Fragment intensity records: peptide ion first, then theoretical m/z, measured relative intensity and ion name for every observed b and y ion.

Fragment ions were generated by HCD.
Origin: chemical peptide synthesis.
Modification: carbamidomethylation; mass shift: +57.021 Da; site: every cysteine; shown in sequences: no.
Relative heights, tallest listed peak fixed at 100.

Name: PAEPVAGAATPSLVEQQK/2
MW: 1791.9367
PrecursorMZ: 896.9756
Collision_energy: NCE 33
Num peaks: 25
147.113 3 y1+
169.097 55 b2+
275.171 8 y2+
298.140 100 b3+
395.193 20 b4+
403.230 13 y3+
494.261 19 b5+
532.273 33 y4+
565.298 24 b6+
622.320 6 b7+
631.341 19 y5+
693.357 10 b8+
744.425 8 y6+
748.409 20 y15++
764.394 10 b9+
831.457 5 y7+
865.441 13 b10+
928.510 99 y8+
1029.557 38 y9+
1100.595 36 y10+
1171.632 16 y11+
1228.653 56 y12+
1299.690 49 y13+
1398.759 6 y14+
1495.812 25 y15+

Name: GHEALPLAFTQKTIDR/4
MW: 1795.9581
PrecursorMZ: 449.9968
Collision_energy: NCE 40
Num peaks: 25
175.119 72 y1+
195.088 58 b2+
202.119 2 y3++
290.146 13 y2+
303.156 11 b6++
316.690 3 y5++
324.130 83 b3+
380.719 2 y6++
395.167 100 b4+
403.230 18 y3+
431.243 18 y7++
504.278 61 y4+
504.777 12 y8++
508.251 78 b5+
540.296 13 y9++
596.838 4 y10++
605.304 6 b6+
632.373 42 y5+
645.364 1 y11++
718.388 2 b7+
760.431 18 y6+
861.479 22 y7+
1008.547 6 y8+
1079.584 6 y9+
1192.668 2 y10+

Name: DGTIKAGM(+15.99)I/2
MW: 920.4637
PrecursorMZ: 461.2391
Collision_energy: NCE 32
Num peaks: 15
132.102 49 y1+
173.056 29 b2+
274.103 48 b3+
279.137 12 y2+
336.159 9 y3+
387.187 6 b4+
395.692 4 b8++
407.196 16 y4+
535.291 100 y5+
586.320 8 b6+
643.341 30 b7+
648.375 73 y6+
749.423 14 y7+
790.376 19 b8+
806.444 4 y8+

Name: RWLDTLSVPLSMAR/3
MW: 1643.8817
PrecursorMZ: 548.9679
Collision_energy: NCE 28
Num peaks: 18
175.119 2 y1+
336.677 1 b5++
337.686 55 y6++
377.197 1 y3+
387.221 3 y7++
436.735 5 b7++
456.272 1 b3+
464.229 16 y4+
571.299 5 b4+
577.313 8 y5+
672.346 15 b5+
674.365 100 y6+
773.434 3 y7+
785.430 7 b6+
860.466 7 y8+
872.462 17 b7+
971.531 18 b8+
973.550 2 y9+

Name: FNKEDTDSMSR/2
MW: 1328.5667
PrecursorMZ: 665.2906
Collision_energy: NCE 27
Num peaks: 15
175.119 17 y1+
262.119 24 b2+
262.151 6 y2+
390.214 12 b3+
480.223 34 y4+
519.256 21 b4+
534.735 100 y9++
591.756 39 y10++
595.250 12 y5+
634.283 13 b5+
696.298 28 y6+
811.325 60 y7+
850.358 12 b7+
940.368 94 y8+
1068.463 33 y9+

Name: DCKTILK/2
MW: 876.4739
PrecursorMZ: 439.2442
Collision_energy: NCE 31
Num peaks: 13
147.113 100 y1+
260.197 43 y2+
276.065 17 b2+
301.715 3 y5++
373.281 9 y3+
381.731 85 y6++
404.160 9 b3+
474.329 32 y4+
505.208 17 b4+
602.424 38 y5+
618.292 22 b5+
731.376 11 b6+
762.454 6 y6+